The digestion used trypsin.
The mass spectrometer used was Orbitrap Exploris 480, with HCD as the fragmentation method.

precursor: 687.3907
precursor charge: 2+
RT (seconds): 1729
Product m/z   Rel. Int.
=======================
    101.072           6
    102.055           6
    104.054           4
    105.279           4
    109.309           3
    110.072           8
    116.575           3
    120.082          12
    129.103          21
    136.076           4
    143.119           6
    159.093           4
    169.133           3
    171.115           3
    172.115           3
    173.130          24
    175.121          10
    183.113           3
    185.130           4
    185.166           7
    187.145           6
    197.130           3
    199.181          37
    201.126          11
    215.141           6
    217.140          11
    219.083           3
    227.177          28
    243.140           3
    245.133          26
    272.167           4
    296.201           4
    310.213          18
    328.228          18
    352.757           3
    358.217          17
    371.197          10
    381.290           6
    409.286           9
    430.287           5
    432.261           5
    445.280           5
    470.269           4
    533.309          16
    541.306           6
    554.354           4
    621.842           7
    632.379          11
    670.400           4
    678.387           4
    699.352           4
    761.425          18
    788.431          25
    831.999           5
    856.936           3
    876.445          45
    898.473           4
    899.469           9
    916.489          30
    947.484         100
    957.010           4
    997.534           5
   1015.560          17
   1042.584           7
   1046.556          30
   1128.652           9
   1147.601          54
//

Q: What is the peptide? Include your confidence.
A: LLTVADEVTSVAR
Confidence in the match: secure

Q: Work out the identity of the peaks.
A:
mz,ion
102.06,imm. E
143.12,int. VA-CO
171.12,int. VA
173.13,int. TV-CO
175.12,y1
183.11,int. TV-H2O
187.15,int. LT-CO
197.13,int. LT-H2O
199.18,a2
201.13,int. TV
215.14,int. LT
227.18,b2
310.21,b3-H2O
328.23,b3
409.29,b4-H2O
432.26,y4
533.31,y5
621.84,y12-H2O^2+
632.38,y6
678.39,parent-H2O^2+
761.43,y7
876.45,y8
947.48,y9
1046.56,y10
1147.60,y11

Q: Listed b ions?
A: b2 and b3.

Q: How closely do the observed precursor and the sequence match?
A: Referenced to the computed m/z of 687.3854, the error is +7.7 ppm.